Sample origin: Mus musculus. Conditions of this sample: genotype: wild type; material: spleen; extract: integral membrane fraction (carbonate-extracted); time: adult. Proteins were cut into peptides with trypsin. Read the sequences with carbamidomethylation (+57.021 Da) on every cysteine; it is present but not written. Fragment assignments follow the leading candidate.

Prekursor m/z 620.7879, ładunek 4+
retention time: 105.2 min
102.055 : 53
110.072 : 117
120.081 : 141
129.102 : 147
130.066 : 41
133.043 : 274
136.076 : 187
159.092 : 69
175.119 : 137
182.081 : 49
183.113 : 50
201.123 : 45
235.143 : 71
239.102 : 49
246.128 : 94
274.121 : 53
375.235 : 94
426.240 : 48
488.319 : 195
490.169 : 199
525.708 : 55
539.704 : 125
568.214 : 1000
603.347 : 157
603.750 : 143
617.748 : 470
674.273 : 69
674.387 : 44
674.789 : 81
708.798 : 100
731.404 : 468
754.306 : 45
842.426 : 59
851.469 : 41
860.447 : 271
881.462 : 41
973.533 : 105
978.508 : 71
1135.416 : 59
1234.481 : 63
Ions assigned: [(175.119, "y_1"), (375.235, "y_3"), (488.319, "y_4"), (603.347, "y_5"), (674.387, "y_6"), (731.404, "y_7"), (860.447, "y_8"), (973.533, "y_9"), (490.169, "b_8²⁺"), (539.704, "b_9²⁺"), (1135.416, "b_10"), (568.214, "b_10²⁺"), (1234.481, "b_11"), (617.748, "b_11²⁺"), (754.306, "b_13²⁺"), (183.113, "internal LS-H2O"), (201.123, "internal LS"), (246.128, "internal IC-CO"), (274.121, "internal IC"), (102.055, "imm E"), (110.072, "imm H"), (133.043, "imm C(cam)")]
Peptide: HNCDHAEDVGVICLEGADLSLR (confidence 0.99)
Chemical formula: C101H162N32O37S2
Calculated mass: 2479.1220 Da
Precursor error: +0.2 ppm
Bond coverage: 12 of 21
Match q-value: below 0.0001
Protein match: Scavenger receptor cysteine-rich type 1 protein M130 (Cd163, Q2VLH6)
Taxon: Mus musculus
Order taken from the database: H1-D8, I12-C13, S20-L21